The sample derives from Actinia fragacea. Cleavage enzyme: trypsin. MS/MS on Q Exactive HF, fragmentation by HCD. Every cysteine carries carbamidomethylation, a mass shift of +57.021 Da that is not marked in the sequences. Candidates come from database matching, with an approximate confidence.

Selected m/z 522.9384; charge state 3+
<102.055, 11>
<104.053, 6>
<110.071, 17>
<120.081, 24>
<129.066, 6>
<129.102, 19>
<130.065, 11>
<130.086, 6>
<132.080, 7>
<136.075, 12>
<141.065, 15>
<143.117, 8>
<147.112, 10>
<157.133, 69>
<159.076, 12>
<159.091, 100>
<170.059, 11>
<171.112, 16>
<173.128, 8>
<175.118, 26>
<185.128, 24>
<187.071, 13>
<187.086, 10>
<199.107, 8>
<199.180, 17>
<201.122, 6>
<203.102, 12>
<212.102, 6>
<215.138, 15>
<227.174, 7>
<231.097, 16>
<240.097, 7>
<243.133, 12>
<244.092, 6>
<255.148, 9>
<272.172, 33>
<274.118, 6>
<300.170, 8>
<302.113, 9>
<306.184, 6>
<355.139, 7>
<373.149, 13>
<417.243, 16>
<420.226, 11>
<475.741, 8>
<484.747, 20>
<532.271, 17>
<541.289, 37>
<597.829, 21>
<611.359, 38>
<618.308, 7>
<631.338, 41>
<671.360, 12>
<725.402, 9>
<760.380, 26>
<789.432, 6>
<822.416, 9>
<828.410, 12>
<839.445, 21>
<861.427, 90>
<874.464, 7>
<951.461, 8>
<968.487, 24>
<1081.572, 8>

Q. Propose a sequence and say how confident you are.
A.
1. ADWLIENNPNKPR	near certain

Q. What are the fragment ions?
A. 175.12 y1, 272.17 y2, 611.36 y5, 306.18 y5++, 725.40 y6, 839.45 y7, 420.23 y7++, 968.49 y8, 484.75 y8++, 1081.57 y9, 541.29 y9++, 597.83 y10++, 187.07 b2, 373.15 b3, 822.42 y7-NH3, 951.46 y8-NH3, 475.74 y8-H2O++, 355.14 b3-H2O, 159.08 a2, 102.06 imm E, 159.09 imm W

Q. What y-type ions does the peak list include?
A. y1, y2, y5, y6, y7, y8, y9 and y10.

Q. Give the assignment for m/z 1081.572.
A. m/z 1081.572 corresponds to y9, i.e. the last 9 residues (IENNPNKPR), charge 1+.

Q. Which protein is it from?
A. Nucleoside diphosphate kinase homolog 5 (LOC116294141, A0A6P8HPL5, Actinia tenebrosa), residues 194 to 206.

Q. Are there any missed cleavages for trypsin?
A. None were missed.